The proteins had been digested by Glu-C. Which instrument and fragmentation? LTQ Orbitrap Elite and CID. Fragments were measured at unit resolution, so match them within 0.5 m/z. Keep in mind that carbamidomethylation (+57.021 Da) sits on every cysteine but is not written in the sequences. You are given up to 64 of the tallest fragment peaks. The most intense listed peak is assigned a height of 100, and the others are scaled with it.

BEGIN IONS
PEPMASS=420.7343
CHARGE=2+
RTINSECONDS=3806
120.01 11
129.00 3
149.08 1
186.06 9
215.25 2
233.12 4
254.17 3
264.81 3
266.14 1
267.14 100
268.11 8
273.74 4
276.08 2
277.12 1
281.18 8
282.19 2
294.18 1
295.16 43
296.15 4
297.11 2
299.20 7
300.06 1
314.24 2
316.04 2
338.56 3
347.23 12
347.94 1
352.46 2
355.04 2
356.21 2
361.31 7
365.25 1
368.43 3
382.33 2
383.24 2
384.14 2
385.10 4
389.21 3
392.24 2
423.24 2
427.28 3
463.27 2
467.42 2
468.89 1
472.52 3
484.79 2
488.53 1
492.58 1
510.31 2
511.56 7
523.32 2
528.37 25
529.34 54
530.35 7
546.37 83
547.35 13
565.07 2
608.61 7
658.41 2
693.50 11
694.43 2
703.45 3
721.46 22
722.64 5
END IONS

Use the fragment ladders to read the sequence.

The precursor has m/z 420.7343 and charge 2+, which gives a neutral mass of 839.454 Da.

From the C-terminus, the y series, with water plus one proton (19.018) as its origin:
y2 233.12: +214.10 = a gap that may be D + V, or L/I + T (this step gives no order)
y3 361.31: +128.19 = K/Q
y5 546.37: +185.06 = a gap that may be A + N, or G + K/Q (this step gives no order)
y6 693.50: +147.13 = F
Delta mass, final y ion to intact peptide (MH+): 146.96 = F

b ladder, read from the N-terminal end, beginning with a proton (1.007):
b2 295.16: +294.15 = a gap that may be F + F, or F + M(+15.99), or M + Y, or M(+15.99) + M(+15.99) (this step gives no order)
b ion 721.46: +426.30 = an unassigned stretch
From: last b ion; to: whole peptide (MH+ - H2O); difference: 100.99 = T

b 721.46 plus y 233.12 differs from the neutral mass plus two protons by 113.11 = L/I

Sequence with mass gaps: FF<185.06>(K/Q)LT. L is written for L/I.

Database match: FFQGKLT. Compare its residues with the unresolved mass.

185.06: QG, 185.080 by calculation
Whole peptide: calculated 839.454 Da, measured 839.454.

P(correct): 99%
Labelled peaks: a2 (267.14); y5 (546.37); y5-NH3 (529.34); b2 (295.16); y5-H2O (528.37); b6 (721.46); y5 13C (547.35); y6(2+) (347.23); y6 (693.50); y5-NH3 13C (530.35); y3 (361.31); b6 13C (722.64); y2 (233.12); y5(2+) (273.74); b6-H2O (703.45); y2-H2O (215.25); y6 13C (694.43)